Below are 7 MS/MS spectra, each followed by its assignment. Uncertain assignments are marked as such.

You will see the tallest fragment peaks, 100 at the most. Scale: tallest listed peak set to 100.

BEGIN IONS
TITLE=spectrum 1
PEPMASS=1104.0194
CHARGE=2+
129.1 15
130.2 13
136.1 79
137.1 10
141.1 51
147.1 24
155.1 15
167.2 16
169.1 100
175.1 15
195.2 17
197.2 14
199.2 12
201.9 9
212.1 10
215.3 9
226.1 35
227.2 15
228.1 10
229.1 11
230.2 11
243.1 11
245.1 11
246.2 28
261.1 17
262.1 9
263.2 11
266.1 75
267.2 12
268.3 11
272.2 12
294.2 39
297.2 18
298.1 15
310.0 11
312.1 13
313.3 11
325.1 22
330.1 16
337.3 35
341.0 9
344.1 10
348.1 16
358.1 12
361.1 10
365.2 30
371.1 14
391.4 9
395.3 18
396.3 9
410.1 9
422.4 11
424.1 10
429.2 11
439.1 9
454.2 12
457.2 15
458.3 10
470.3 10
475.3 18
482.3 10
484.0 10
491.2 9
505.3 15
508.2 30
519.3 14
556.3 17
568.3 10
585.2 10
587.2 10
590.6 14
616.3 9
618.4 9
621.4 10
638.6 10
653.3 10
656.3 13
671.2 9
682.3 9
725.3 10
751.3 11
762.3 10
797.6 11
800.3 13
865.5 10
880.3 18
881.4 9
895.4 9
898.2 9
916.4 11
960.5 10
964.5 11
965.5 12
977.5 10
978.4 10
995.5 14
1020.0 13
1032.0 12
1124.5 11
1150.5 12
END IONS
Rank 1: APPVPGAVS[Phospho]GGSGEVDELFDVK
Probability correct: 0.75
Close rivals: APPVPGAVSGGS[Phospho]GEVDELFDVK 0.25
The site of the modification is ambiguous.
Species: Mus musculus
Observed mass: 2206.024 Da
Identified fragments (best match): y(1) = 147.1 | y(2) = 246.2 | y(3) = 361.1 | y(4) = 508.2 | y(5) = 621.4 | y(7) = 865.5 | y(8) = 964.5 | y(10) = 1150.5 | b(2) = 169.1 | b(3) = 266.1 | b(4) = 365.2 | b(6) = 519.3 | y(1)-H2O = 129.1 | y(3)-NH3 = 344.1 | b(10)-H2O = 895.4 | a(2) = 141.1 | a(4) = 337.3 | y(4)-NH3 or a(6) = 491.2

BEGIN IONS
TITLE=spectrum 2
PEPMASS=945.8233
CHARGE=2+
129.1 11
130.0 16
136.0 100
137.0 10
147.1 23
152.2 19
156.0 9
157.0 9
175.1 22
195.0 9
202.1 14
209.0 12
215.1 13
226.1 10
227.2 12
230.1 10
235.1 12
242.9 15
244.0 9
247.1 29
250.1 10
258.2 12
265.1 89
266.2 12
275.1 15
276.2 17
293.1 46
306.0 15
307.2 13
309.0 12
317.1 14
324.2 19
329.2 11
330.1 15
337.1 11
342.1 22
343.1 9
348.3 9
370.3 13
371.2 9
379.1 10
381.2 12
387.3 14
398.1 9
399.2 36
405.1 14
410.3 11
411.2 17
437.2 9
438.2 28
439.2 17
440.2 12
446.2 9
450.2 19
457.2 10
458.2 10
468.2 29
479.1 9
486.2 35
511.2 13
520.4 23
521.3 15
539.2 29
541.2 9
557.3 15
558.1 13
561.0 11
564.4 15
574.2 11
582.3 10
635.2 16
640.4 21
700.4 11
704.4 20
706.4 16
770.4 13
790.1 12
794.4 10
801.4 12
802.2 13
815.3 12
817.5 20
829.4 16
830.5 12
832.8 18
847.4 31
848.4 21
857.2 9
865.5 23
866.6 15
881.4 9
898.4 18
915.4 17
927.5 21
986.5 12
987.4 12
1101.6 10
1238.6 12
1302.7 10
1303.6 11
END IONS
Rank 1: unidentified
Observed mass: 1889.632 Da

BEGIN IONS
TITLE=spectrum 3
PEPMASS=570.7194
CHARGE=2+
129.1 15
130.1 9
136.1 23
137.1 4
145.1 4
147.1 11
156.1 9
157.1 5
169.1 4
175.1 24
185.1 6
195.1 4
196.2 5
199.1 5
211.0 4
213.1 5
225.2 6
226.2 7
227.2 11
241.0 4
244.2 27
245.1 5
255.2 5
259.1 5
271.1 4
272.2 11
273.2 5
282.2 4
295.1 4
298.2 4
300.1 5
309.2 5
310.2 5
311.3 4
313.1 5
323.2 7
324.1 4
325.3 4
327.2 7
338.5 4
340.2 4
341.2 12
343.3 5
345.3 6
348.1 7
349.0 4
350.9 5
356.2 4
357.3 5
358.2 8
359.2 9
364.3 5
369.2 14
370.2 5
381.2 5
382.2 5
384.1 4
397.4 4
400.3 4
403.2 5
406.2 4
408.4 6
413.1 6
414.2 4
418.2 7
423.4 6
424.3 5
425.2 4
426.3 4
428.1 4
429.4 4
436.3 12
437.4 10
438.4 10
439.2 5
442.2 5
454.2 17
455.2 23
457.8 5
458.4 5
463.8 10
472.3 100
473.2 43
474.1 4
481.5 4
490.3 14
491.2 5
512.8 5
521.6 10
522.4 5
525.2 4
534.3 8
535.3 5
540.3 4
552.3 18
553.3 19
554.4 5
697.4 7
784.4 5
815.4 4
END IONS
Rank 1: GGSGSGSDS[Phospho]PPR
Probability correct: 0.80
Close rivals: GGSGS[Phospho]GSDSPPR 0.05; GGSGSGS[Phospho]DSPPR 0.05
The site of the modification is ambiguous.
Species: Mus musculus
Observed mass: 1139.424 Da
Identified fragments (best match): y(1) = 175.1 | y(2) = 272.2 | y(3) = 369.2 | b(4) = 259.1 | b(6) = 403.2 | b(7) = 490.3 | y(4)-H3PO4 = 438.4 | y(5)-H3PO4 = 553.3 | y(7)-H3PO4 = 697.4 | y(8)-H3PO4 = 784.4 | b(4)-H2O = 241.0 | b(7)-H2O = 472.3 | b(7)-H2O 13C = 473.2 | b(7) 13C = 491.2 | y(5)-H3PO4 13C = 554.4

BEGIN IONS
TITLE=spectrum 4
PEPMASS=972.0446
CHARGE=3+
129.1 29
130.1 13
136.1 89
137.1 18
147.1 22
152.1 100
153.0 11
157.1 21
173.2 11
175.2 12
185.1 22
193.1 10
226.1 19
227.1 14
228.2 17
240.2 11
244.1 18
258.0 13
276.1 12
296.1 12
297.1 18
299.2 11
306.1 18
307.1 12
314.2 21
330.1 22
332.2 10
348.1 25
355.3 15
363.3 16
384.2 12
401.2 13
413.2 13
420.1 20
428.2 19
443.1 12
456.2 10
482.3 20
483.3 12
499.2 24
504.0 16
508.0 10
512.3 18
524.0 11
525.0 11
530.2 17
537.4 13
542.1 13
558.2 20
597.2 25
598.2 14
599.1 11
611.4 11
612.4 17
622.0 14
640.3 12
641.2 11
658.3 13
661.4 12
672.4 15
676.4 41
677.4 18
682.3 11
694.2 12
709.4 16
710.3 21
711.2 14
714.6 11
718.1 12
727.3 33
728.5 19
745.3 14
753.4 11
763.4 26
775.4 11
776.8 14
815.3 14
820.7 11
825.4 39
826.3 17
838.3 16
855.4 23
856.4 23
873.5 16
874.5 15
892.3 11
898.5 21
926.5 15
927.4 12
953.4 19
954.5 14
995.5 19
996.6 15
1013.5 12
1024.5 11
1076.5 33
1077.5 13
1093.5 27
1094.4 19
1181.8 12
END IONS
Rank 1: unassigned
Observed mass: 2913.112 Da

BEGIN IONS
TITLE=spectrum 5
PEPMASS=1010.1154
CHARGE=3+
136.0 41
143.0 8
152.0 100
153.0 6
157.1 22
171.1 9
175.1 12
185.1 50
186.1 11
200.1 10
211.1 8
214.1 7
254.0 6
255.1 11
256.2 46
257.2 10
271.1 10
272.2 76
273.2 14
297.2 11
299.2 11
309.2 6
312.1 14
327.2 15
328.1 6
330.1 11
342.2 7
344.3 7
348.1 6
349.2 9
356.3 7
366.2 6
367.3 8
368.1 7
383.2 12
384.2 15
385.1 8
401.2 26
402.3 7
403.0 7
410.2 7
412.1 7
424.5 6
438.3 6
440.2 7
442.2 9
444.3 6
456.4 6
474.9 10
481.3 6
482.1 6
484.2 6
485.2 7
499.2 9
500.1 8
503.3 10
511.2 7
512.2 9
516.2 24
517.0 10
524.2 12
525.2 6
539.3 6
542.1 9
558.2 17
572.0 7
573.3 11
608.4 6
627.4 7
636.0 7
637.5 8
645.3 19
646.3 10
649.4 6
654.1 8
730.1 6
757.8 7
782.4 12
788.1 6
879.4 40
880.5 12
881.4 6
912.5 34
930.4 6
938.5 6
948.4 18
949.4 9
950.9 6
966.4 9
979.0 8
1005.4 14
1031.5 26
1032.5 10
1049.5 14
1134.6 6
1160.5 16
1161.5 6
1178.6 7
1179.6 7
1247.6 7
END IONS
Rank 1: LAAAQGQTSQGPTQDGGALETS[Phospho]PHEDEPR
Probability correct: 0.80
Close rivals: LAAAQGQTSQGPTQDGGALET[Phospho]SPHEDEPR 0.15
The site of the modification is ambiguous.
Species: Mus musculus
Observed mass: 3027.324 Da
Identified fragments (best match): y(1) = 175.1 | y(2) = 272.2 | y(3) = 401.2 | y(4) = 516.2 | y(5) = 645.3 | y(6) = 782.4 | y(7) = 879.4 | y(7)++ = 440.2 | y(14)++ = 788.1 | b(2) = 185.1 | b(3) = 256.2 | b(4) = 327.2 | b(6) = 512.2 | y(2)-NH3 = 255.1 | y(3)-H2O = 383.2 | y(3)-NH3 = 384.2 | y(4)-NH3 = 499.2 | y(5)-H2O = 627.4 | y(8)-H3PO4 = 948.4 | y(8)-H3PO4++ = 474.9 | y(9)-H3PO4 = 1049.5 | y(10)-H3PO4 = 1178.6 | b(4)-H2O = 309.2 | b(5)-NH3 = 438.3 | b(10)-H2O = 938.5 | a(4) = 299.2 | a(2) or y(1)-H2O = 157.1 | y(3) 13C = 402.3 | y(4) 13C = 517.0 | y(5) 13C = 646.3 | y(7) 13C = 880.5 | y(8)-H3PO4 13C = 949.4

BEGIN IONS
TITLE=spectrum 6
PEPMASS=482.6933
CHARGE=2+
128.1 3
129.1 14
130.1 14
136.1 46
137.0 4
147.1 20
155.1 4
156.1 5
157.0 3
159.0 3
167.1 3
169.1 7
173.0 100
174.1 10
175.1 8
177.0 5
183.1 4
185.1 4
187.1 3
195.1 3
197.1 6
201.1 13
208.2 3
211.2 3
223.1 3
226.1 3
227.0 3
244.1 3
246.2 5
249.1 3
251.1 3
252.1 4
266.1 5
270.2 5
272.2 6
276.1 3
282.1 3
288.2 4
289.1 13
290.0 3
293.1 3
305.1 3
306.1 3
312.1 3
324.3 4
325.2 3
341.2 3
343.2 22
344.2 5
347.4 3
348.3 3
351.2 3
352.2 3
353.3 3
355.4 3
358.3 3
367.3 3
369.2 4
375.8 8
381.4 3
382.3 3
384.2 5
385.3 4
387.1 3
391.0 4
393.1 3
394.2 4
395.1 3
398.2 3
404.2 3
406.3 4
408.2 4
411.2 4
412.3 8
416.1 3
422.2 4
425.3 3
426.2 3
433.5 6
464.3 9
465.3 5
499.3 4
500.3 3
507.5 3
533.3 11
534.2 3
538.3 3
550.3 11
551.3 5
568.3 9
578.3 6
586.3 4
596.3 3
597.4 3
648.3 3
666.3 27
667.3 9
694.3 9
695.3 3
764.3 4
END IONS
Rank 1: SLS[Phospho]SS[Phospho]PVK
Probability correct: 0.80
Close rivals: SLS[Phospho]S[Phospho]SPVK 0.05; SLSS[Phospho]S[Phospho]PVK 0.05; S[Phospho]LSSS[Phospho]PVK 0.05
The site of the modification is ambiguous.
Species: Mus musculus
Observed mass: 963.372 Da
Identified fragments (best match): y(1) = 147.1 | y(2) = 246.2 | y(3) = 343.2 | y(6) = 764.3 | b(2) = 201.1 | y(1)-H2O = 129.1 | y(1)-NH3 = 130.1 | y(4)-H3PO4 = 412.3 | y(5)-H3PO4 = 499.3 | y(6)-H3PO4 = 666.3 | b(2)-H2O = 183.1 | b(3)-H3PO4 = 270.2 | a(2) = 173.0 | y(6)-H3PO4 13C = 667.3

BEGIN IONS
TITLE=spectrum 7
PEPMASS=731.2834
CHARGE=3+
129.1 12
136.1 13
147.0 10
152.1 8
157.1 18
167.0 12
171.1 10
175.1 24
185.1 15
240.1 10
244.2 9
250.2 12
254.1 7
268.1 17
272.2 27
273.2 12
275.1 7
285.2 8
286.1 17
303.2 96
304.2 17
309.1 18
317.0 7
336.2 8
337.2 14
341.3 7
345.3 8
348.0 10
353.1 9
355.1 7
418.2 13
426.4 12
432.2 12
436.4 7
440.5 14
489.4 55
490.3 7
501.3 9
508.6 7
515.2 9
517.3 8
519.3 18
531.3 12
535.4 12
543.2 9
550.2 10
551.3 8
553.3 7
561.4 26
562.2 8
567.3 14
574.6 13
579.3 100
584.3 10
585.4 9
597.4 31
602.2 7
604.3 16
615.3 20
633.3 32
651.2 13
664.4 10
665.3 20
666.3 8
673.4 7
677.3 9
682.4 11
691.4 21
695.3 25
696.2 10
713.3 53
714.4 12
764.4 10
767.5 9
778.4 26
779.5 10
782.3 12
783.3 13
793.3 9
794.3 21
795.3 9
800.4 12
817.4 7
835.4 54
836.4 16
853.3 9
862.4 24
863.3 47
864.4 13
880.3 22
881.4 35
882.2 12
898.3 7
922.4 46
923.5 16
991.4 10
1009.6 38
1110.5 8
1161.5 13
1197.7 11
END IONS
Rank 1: QRSDDES[Phospho]PSTSSGSSDADQR
Probability correct: 0.55
Close rivals: QRS[Phospho]DDESPSTSSGSSDADQR 0.45
The site of the modification is ambiguous.
Species: Mus musculus
Observed mass: 2190.828 Da
Identified fragments (best match): y(1) = 175.1 | y(2) = 303.2 | y(2)++ = 152.1 | y(3) = 418.2 | y(4) = 489.4 | y(5) = 604.3 | y(6) = 691.4 | y(7) = 778.4 | y(8) = 835.4 | y(9) = 922.4 | y(11) = 1110.5 | y(12) = 1197.7 | y(16)++ = 853.3 | b(4)++ = 244.2 | b(5) = 602.2 | b(7) = 898.3 | y(6)-H2O = 673.4 | y(8)-H2O = 817.4 | b(5)-H2O = 584.3 | b(6)-H2O = 713.3 | b(7)-H3PO4 = 800.4 | b(7)-H2O = 880.3 | b(7)-NH3 = 881.4 | b(10)-H3PO4++ = 543.2 | b(19)++ or y(10) = 1009.6 | y(4) 13C = 490.3 | y(7) 13C = 779.5 | y(8) 13C = 836.4 | b(7)-NH3 13C = 882.2 | y(9) 13C = 923.5

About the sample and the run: The sample was sourced from Mus musculus. Measurements were performed with Orbitrap Fusion Lumos as the instrument. Low-resolution MS/MS; allow 0.5 m/z on fragment masses.